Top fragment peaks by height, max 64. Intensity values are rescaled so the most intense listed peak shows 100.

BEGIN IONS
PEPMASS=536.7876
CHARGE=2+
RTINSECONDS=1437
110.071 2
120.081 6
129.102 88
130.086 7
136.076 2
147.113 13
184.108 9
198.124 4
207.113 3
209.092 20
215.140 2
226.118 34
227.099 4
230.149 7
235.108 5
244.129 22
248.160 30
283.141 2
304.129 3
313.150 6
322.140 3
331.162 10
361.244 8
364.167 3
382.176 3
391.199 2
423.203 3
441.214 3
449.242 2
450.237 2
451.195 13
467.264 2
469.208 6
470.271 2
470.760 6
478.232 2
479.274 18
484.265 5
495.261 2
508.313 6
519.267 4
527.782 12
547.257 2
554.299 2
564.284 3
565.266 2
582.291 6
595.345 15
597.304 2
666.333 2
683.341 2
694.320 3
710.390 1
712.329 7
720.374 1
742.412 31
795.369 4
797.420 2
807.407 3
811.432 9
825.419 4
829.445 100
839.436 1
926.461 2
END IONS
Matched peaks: 147.113: y1 +K | 248.160: y2 +T | 361.244: y3 +I | 508.313: y4 +F | 595.345: y5 +S | 742.412: y6 +F | 829.445: y7 +S | 479.274: y8++ +K | 244.129: b2 +DK | 331.162: b3 +S | 478.232: b4 +F | 565.266: b5 +S | 712.329: b6 +F | 825.419: b7 +I | 926.461: b8 +T | 129.102: y1-H2O | 130.086: y1-NH3 | 230.149: y2-H2O | 811.432: y7-H2O | 470.271: y8-H2O++ | 470.760: y8-NH3++ | 226.118: b2-H2O | 227.099: b2-NH3 | 313.150: b3-H2O | 694.320: b6-H2O | 807.407: b7-H2O | 450.237: a4 | 797.420: a7 | 527.782: prec-H2O++ | 207.113: internal SF-CO | 215.140: internal IT | 235.108: internal SF | 304.129: internal SFS-H2O | 322.140: internal SFS | 364.167: internal FSF-H2O | 382.176: internal FSF | 449.242: internal SFIT | 469.208: internal SFSF | 495.261: internal FSFI | 120.081: immonium F
Hits:
  DKSFSFITK	99%
PTMs: none
Chemical formula: C50H77N11O15
Monoisotopic mass: 1071.5601 Da
Precursor error: +0.5 ppm
Matched intensity: 84%
Observed mass: 1071.561 Da
Residues the ladder does not order: none

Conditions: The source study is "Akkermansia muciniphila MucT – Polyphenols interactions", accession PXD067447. The sample was obtained from Akkermansia muciniphila ATCC BAA-835. Sample details: strain: MucT (ATCC BAA-835); material: cells; medium: basal medium; treatment: vehicle control; time: 21 h. Proteins were cut into peptides with trypsin. Data were collected with HCD fragmentation on Orbitrap Exploris 480.